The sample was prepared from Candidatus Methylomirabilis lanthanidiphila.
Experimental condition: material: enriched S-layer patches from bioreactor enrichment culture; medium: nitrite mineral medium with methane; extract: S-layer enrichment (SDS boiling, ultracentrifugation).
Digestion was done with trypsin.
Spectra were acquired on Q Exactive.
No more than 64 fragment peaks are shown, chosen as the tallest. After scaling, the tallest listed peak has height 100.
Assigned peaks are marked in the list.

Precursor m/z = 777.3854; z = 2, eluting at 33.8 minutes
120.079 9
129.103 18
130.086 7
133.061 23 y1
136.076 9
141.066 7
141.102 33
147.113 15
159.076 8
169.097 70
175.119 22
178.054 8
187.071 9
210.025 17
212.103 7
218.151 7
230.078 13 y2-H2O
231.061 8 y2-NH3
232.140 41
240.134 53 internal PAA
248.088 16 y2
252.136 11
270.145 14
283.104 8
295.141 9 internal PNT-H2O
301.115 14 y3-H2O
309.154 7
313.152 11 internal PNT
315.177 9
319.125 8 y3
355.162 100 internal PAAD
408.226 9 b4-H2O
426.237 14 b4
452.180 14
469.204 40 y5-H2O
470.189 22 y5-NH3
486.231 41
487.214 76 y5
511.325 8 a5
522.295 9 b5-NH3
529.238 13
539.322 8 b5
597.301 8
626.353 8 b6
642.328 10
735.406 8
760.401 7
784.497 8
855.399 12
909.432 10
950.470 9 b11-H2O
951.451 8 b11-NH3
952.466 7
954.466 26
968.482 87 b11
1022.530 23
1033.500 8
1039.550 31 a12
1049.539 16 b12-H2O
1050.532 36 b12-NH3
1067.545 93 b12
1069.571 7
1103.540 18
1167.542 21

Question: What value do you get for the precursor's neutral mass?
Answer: From (m/z − 1.00728) × 2 we get 1552.756 Da.

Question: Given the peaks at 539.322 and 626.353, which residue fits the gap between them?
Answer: Here the gap is 87.031, a match for serine (S) with its residue mass of 87.032.

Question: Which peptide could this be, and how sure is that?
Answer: LPNTLSGGGGNVPAADN
Probability correct: 99%
Not ruled out: n/a

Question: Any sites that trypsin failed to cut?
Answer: None present.